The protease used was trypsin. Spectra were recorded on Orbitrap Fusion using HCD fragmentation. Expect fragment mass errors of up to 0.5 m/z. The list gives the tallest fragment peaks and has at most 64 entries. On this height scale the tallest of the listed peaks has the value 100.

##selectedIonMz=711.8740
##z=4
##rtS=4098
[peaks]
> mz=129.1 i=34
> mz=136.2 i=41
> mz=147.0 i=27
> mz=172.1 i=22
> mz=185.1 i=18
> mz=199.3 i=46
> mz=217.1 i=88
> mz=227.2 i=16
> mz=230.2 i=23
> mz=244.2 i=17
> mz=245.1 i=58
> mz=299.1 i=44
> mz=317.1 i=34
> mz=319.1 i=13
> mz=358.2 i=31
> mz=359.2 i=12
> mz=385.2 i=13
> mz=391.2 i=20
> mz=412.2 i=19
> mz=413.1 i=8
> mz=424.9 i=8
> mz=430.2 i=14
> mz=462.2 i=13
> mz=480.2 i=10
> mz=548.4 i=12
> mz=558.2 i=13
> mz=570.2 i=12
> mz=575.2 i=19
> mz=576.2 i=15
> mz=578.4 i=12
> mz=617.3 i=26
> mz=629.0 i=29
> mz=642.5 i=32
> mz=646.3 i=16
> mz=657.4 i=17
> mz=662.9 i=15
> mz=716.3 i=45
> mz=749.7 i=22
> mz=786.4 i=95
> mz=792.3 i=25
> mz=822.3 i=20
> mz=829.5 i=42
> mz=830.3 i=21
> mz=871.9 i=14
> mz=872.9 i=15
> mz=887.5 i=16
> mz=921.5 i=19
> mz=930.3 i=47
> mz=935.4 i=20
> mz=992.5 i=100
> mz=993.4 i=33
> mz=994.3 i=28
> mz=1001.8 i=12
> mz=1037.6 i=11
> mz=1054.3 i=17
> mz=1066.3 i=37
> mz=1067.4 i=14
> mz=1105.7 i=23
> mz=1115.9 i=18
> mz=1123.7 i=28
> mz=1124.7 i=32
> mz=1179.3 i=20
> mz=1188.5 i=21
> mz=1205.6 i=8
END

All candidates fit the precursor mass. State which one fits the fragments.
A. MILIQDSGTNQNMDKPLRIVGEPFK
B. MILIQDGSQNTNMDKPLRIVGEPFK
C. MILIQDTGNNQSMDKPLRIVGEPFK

The answer is MILIQDGSQNTNMDKPLRIVGEPFK, option B.

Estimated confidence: 99%
Peak labels: y1-H2O 129.1; y1 147.0; a2 217.1; b2 245.1; b3 358.2; y3 391.2; y10(2+) 578.4; y11(2+) 642.5; y20(3+) 749.7; y21(3+) 792.3; y14(2+) 822.3; y15(2+) 872.9; y16(2+) 930.3; y18(2+) 1037.6; y19(2+) 1066.3; y20(2+) 1123.7